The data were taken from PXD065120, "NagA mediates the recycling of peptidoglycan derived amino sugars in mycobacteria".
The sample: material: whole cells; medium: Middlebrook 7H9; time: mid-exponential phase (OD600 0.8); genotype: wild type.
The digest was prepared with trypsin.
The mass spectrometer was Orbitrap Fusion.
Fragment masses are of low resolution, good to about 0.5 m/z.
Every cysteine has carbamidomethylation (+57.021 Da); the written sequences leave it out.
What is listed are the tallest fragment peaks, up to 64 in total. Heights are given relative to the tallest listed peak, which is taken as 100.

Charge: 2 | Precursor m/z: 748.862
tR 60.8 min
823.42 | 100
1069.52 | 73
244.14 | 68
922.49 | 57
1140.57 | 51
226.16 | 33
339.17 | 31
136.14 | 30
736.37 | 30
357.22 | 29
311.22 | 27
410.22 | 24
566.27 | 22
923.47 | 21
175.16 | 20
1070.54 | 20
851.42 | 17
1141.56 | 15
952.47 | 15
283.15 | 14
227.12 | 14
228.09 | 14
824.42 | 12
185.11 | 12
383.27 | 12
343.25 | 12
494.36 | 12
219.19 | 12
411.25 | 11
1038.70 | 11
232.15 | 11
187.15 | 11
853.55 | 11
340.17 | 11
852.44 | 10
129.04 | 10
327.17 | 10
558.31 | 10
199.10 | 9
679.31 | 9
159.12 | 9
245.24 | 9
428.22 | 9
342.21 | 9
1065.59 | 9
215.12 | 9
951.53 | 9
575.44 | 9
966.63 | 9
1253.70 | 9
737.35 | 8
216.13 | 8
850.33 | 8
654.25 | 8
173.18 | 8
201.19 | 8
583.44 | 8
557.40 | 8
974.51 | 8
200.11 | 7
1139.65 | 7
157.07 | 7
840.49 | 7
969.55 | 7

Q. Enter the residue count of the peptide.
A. 14 amino acid residues.

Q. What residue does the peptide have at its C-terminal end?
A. Arginine (R).

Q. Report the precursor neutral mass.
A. It comes to 1495.709 Da, via (m/z − 1.00728) × 2.

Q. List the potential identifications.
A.
- ENIAFVSGIGCSSR [99%]

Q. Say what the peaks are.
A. 157.07 y1-H2O+; 175.16 y1+; 226.16 b2-H2O+; 244.14 b2+; 339.17 b3-H2O+; 357.22 b3+; 410.22 b4-H2O+; 428.22 b4+; 557.40 b5-H2O+; 558.31 b5-NH3+; 566.27 y5+; 575.44 b5+; 679.31 y6+; 736.37 y7+; 737.35 y7+ M+1; 823.42 y8+; 824.42 y8+ M+1; 922.49 y9+; 923.47 y9+ M+1; 1069.52 y10+; 1070.54 y10+ M+1; 1140.57 y11+; 1141.56 y11+ M+1; 1253.70 y12+

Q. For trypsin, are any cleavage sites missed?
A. Zero.

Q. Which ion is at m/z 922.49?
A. The ion y9+ accounts for m/z 922.49: the last 9 residues (VSGIGCSSR), charge 1+.

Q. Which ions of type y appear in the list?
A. y1, y5, y6, y7, y8, y9, y10, y11 and y12.